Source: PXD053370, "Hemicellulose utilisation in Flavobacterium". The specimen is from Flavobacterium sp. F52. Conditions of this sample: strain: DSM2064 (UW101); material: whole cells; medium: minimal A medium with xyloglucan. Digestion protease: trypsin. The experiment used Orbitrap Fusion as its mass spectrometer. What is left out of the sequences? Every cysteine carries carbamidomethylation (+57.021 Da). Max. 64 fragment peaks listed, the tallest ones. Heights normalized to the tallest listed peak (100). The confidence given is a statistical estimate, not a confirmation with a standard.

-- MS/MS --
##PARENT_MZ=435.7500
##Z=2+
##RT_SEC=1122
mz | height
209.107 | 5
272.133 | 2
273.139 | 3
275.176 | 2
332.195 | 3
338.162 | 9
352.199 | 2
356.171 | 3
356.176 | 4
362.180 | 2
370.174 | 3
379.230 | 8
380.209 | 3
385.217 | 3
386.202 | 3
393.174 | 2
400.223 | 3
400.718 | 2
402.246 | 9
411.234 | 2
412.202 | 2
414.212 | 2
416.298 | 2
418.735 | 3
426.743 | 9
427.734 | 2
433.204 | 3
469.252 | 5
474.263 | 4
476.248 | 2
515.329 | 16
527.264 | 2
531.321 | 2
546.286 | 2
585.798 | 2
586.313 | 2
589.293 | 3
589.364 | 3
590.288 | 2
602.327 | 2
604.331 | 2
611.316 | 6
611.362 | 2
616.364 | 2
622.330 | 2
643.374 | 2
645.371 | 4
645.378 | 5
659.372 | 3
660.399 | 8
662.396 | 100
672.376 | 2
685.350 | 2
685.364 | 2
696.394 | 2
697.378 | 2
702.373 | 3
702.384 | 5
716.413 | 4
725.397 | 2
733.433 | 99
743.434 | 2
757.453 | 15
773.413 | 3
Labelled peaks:
402.246  y3+
515.329  y4+
662.396  y5+
733.433  y6+
356.171  b3+
469.252  b4+
272.133  y2-NH3+
385.217  y3-NH3+
645.371  y5-NH3+
716.413  y6-NH3+
338.162  b3-H2O+
426.743  p-H2O++
332.195  int AFL
First choice: HAFLLNR (99%)
PTMs: none; Elemental formula: C40H63N13O9; Monoisotopic mass: 869.4872 Da; Precursor mass error: -2.0 ppm; Explained intensity: 64%; Backbone bonds with an ion: 4 of 6; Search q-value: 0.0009; Measured neutral mass: 869.485 Da; Order not fixed by the main ion series: L5-R7